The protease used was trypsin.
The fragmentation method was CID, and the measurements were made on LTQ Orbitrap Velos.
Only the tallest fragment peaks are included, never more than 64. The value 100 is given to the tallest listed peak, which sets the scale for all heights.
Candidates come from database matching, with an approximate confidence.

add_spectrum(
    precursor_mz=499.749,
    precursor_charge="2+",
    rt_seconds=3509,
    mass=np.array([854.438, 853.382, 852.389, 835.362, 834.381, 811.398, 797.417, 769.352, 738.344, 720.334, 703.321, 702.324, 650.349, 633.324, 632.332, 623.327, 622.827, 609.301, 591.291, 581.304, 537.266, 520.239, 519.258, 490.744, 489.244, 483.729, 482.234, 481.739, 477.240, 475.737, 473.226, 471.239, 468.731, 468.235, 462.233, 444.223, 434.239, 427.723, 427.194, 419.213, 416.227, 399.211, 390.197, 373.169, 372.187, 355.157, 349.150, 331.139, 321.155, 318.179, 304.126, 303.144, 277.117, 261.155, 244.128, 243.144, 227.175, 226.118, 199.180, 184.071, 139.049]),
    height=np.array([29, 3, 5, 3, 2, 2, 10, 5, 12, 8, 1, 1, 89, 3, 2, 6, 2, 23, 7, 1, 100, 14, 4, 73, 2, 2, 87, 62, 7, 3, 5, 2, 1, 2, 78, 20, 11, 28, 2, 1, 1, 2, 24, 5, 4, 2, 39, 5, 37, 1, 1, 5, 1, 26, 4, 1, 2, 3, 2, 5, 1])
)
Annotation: 261.16 -> y2 | 390.20 -> y3 | 537.27 -> y4 | 650.35 -> y5 | 797.42 -> y6 | 399.21 -> y6^2 | 854.44 -> y7 | 427.72 -> y7^2 | 471.24 -> y8^2 | 349.15 -> b4 | 462.23 -> b5 | 609.30 -> b6 | 738.34 -> b7 | 852.39 -> b8 | 243.14 -> y2-H2O | 244.13 -> y2-NH3 | 372.19 -> y3-H2O | 373.17 -> y3-NH3 | 519.26 -> y4-H2O | 520.24 -> y4-NH3 | 633.32 -> y5-NH3 | 419.21 -> y7-NH3^2 | 184.07 -> b3-H2O | 331.14 -> b4-H2O | 444.22 -> b5-H2O | 591.29 -> b6-H2O | 720.33 -> b7-H2O | 834.38 -> b8-H2O | 835.36 -> b8-NH3 | 321.16 -> a4 | 434.24 -> a5 | 581.30 -> a6 | 490.74 -> prec-H2O^2 | 277.12 -> internal FE | 318.18 -> internal GFI
Leading candidate: GSGFIFENK
Match probability: 0.99
Mods: none; Theoretical neutral mass: 997.4869 Da; Backbone bonds with an ion: 8 of 8; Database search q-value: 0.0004; Observed mass: 997.483 Da